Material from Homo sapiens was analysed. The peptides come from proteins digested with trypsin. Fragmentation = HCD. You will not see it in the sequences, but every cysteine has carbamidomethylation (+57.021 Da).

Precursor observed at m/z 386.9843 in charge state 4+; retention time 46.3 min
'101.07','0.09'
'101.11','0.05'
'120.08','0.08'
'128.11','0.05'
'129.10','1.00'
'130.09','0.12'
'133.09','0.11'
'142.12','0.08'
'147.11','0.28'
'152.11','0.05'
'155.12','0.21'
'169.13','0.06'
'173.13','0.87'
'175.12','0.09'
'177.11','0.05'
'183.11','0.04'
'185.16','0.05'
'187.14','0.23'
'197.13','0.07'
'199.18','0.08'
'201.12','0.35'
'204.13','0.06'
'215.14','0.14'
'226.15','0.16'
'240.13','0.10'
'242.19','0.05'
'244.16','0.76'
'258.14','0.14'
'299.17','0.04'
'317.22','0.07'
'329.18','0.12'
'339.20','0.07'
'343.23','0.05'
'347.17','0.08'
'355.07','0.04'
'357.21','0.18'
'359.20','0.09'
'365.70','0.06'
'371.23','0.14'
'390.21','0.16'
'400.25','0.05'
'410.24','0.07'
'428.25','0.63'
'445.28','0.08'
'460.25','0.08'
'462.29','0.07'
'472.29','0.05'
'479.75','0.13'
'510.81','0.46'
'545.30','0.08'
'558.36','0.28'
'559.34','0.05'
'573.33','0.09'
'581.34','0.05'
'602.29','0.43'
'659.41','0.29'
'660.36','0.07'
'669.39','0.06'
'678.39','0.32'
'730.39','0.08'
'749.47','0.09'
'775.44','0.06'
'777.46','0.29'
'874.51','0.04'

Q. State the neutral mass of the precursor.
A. M = (m/z − 1.00728) × 4 = 1543.908 Da.

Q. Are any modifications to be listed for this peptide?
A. None to report.

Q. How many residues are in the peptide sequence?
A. 14 residues.

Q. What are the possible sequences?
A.
#1 KEVAPPVRVPEVPK	99%

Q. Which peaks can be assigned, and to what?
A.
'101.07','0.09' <?>
'101.11','0.05' <a1>
'120.08','0.08' <?>
'128.11','0.05' <?>
'129.10','1.00' <y1-H2O>
'130.09','0.12' <y1-NH3>
'133.09','0.11' <?>
'142.12','0.08' <?>
'147.11','0.28' <y1>
'152.11','0.05' <?>
'155.12','0.21' <?>
'169.13','0.06' <?>
'173.13','0.87' <?>
'175.12','0.09' <?>
'177.11','0.05' <?>
'183.11','0.04' <?>
'185.16','0.05' <?>
'187.14','0.23' <?>
'197.13','0.07' <?>
'199.18','0.08' <?>
'201.12','0.35' <?>
'204.13','0.06' <?>
'215.14','0.14' <?>
'226.15','0.16' <y2-H2O>
'240.13','0.10' <b2-H2O>
'242.19','0.05' <?>
'244.16','0.76' <y2>
'258.14','0.14' <b2>
'299.17','0.04' <?>
'317.22','0.07' <?>
'329.18','0.12' <?>
'339.20','0.07' <b3-H2O>
'343.23','0.05' <y3>
'347.17','0.08' <?>
'355.07','0.04' <?>
'357.21','0.18' <b3>
'359.20','0.09' <?>
'365.70','0.06' <?>
'371.23','0.14' <?>
'390.21','0.16' <?>
'400.25','0.05' <a4>
'410.24','0.07' <b4-H2O>
'428.25','0.63' <b4>
'445.28','0.08' <?>
'460.25','0.08' <?>
'462.29','0.07' <y8²⁺>
'472.29','0.05' <?>
'479.75','0.13' <?>
'510.81','0.46' <y9²⁺>
'545.30','0.08' <?>
'558.36','0.28' <?>
'559.34','0.05' <y10²⁺>
'573.33','0.09' <?>
'581.34','0.05' <?>
'602.29','0.43' <?>
'659.41','0.29' <?>
'660.36','0.07' <?>
'669.39','0.06' <?>
'678.39','0.32' <int(PVRVPE)>
'730.39','0.08' <?>
'749.47','0.09' <?>
'775.44','0.06' <?>
'777.46','0.29' <?>
'874.51','0.04' <?>

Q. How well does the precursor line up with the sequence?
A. The m/z should be 386.9844 in theory, so the error is -0.3 ppm.

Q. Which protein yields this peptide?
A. Titin (TTN, Q8WZ42), residues 10815 to 10828.

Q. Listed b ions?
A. b2, b3 and b4.

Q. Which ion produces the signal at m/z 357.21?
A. m/z 357.21 is identified as b3, representing the first 3 residues (KEV), charge 1+.